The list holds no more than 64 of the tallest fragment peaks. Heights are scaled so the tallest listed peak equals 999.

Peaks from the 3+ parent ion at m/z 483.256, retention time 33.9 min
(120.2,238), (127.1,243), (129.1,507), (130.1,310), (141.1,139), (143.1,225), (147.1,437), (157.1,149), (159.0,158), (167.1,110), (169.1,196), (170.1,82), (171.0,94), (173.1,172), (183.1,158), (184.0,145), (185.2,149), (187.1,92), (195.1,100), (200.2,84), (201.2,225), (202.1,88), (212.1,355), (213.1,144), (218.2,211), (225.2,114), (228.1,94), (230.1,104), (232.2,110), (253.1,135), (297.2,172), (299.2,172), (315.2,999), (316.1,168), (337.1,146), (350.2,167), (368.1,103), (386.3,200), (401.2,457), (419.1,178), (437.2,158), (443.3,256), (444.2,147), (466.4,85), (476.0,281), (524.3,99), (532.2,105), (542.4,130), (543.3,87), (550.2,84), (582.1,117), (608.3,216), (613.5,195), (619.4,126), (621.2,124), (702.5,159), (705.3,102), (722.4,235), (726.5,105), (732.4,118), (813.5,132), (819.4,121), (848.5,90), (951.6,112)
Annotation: 129.1 (y1-H2O), 147.1 (y1), 173.1 (b2), 218.2 (y2), 297.2 (y3-H2O), 315.2 (y3), 386.3 (y4), 443.3 (y5), 476.0 (y10^2), 542.4 (y6), 582.1 (y12^2), 613.5 (y7), 722.4 (b7), 726.5 (y8), 813.5 (y9)
Ranked matches: {"GDIPDHSIAVGAPAK": "99%"}
Calculated mass: 1446.7467 Da | Matched intensity: 36% | Backbone bonds with an ion: 12 of 14 | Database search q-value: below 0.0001 | From protein: Hexapeptide transferase family protein (MSMEI_1024, I7FB24) | Residues: 198-212 | Species: Mycolicibacterium smegmatis

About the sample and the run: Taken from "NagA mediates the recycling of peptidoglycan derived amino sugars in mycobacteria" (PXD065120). Sample: Mycolicibacterium smegmatis. Sample conditions: material: whole cells; medium: Middlebrook 7H9; time: mid-exponential phase (OD600 0.8); genotype: wild type. Digestion of the proteins employed trypsin. The instrument in this experiment was Orbitrap Fusion. Fragment masses are of low resolution, good to about 0.5 m/z.